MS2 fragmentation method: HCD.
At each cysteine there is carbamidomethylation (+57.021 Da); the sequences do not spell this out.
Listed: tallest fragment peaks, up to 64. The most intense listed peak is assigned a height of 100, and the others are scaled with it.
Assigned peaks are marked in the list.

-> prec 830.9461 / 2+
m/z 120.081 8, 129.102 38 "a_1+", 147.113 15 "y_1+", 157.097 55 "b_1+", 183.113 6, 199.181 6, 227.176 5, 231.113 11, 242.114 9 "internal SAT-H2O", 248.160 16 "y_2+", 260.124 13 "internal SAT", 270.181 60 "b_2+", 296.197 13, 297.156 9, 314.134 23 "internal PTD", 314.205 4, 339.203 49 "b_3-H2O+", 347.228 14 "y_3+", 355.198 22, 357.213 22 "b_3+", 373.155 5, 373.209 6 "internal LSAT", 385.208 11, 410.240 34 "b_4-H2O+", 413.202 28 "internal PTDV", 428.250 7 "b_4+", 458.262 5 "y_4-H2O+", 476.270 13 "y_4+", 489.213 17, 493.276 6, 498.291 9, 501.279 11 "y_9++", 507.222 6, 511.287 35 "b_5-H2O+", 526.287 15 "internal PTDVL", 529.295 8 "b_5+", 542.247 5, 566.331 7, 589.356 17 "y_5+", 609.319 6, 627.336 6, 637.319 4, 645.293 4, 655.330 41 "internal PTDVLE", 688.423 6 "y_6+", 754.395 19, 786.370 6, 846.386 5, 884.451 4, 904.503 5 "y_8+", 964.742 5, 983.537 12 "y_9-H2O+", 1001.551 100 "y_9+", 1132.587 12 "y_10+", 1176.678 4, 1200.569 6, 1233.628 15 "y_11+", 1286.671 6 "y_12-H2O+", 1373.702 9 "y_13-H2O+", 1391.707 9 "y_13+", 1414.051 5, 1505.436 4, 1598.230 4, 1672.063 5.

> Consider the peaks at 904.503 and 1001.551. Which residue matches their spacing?
Observed 97.048, residue mass 97.053, matched to proline (P).

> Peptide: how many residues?
Peptide length = 15 residues.

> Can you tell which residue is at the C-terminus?
Lysine, K.

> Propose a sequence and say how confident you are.
[+43.0058]-LLSATMPTDVLEVTK
Probability: 99%

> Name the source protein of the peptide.
Eukaryotic initiation factor 4A-II (EIF4A2, Q14240), residues 212 to 226.

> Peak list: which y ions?
y1, y2, y3, y4, y5, y6, y8, y9, y10, y11 and y13.

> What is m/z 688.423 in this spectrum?
The ion observed at m/z 688.423 is y_6+. It represents the last 6 residues (VLEVTK), charge 1+.